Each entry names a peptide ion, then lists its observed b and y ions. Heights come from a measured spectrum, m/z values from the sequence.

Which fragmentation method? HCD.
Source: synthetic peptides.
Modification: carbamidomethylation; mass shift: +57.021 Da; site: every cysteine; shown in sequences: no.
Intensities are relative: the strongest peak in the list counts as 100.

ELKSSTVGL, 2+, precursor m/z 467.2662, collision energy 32
(132.102,65)(y1) (189.123,100)(y2) (243.134,2)(b2) (288.192,4)(y3) (371.229,4)(b3) (458.261,5)(b4) (545.293,2)(b5) (646.341,12)(b6) (691.398,17)(y7) (745.409,8)(b7)
(802.430,4)(b8)

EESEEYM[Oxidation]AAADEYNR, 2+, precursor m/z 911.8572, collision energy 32
(175.119,10)(y1) (259.092,28)(b2) (289.162,12)(y2) (346.124,34)(b3) (452.225,22)(y3) (475.167,8)(b4) (581.268,50)(y4) (604.210,6)(b5) (610.256,3)(y10^2+) (696.295,36)(y5)
(767.332,74)(y6) (838.369,79)(y7) (909.406,100)(y8) (985.346,1)(b8) (1056.442,43)(y9) (1219.505,31)(y10) (1348.547,14)(y11) (1477.590,3)(y12) (1564.622,4)(y13)

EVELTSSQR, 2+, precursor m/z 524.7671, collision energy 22
(229.118,27)(b2) (358.161,23)(b3) (390.210,17)(y3) (471.245,17)(b4) (477.242,70)(y4) (578.289,100)(y5) (691.373,43)(y6) (820.416,66)(y7)

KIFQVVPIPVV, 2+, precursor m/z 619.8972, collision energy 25
(118.086,2)(y1) (217.155,1)(y2) (314.207,99)(y3) (358.229,1)(b6^2+) (406.755,9)(b7^2+) (463.297,7)(b8^2+) (511.823,44)(b9^2+) (524.344,11)(y5) (561.358,10)(b10^2+) (616.382,9)(b5)
(623.413,6)(y6) (715.450,20)(b6) (812.503,2)(b7) (925.587,100)(b8) (1121.708,3)(b10)